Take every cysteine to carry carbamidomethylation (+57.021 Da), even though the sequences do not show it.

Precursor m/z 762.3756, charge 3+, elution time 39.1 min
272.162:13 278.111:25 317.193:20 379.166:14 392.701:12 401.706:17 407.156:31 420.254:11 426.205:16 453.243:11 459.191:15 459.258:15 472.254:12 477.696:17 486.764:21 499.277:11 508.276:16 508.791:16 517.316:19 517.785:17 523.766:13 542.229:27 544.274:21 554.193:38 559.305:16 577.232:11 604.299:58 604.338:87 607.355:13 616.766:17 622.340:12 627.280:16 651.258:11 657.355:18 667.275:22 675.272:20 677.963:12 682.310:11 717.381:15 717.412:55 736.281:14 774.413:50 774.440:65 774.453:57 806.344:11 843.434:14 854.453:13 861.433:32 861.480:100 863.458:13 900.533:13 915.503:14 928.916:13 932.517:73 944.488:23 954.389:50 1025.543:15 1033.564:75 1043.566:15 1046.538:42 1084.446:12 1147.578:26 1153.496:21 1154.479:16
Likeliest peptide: NYEM(ox)LSEAAGAVTASGISTVAAR (confidence 99%)
Error: +1.9 ppm | Bond coverage: 13 of 22 | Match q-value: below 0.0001 | Protein: Polar localization protein TipN (tipN, A0A0H3C899) | Precursor neutral mass: 2284.105 Da | Order not fixed by the main ion series: N1-Y2, S6-A8, A9-A11, G16-I17, T19-V20, A21-R23
Peaks accounted for: internal AVT (272.162) | b2 (278.111) | y3 (317.193) | a3 (379.166) | b3 (407.156) | y11-H2O(2+) (508.276) | y5 (517.316) | b4 (554.193) | y6 (604.338) | y14-NH3(2+) (622.340) | y15-H2O(2+) (657.355) | b5 (667.275) | y8 (774.453) | y9 (861.480) | y10-NH3 (915.503) | y10 (932.517) | b8 (954.389) | y11 (1033.564) | b11 (1153.496)

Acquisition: This sample is of Caulobacter vibrioides NA1000 origin. Experimental condition: strain: NA1000; material: whole cells. Cleavage enzyme: trypsin. Tandem mass spectra were obtained on timsTOF Pro.